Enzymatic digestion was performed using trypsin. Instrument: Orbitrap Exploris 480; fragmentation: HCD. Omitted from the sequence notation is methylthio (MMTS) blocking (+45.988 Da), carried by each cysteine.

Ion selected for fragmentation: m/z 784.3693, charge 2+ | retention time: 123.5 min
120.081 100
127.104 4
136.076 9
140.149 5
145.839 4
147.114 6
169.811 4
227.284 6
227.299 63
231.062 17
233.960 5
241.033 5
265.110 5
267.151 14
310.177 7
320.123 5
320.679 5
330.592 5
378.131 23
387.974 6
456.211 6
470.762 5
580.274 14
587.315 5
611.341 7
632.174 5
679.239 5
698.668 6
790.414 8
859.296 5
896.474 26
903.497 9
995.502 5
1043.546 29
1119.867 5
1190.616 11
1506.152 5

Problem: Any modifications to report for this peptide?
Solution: No.

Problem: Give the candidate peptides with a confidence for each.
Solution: DDFFFGDISTLYK
Match confidence: confident, 99%

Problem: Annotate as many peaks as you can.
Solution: 120.081: F immonium, 136.076: Y immonium, 147.114: y1, 231.062: b2, 310.177: y2, 320.123: int FGD, 378.131: b3, 611.341: y5, 896.474: y8, 1043.546: y9, 1190.616: y10

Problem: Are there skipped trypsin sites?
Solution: None present.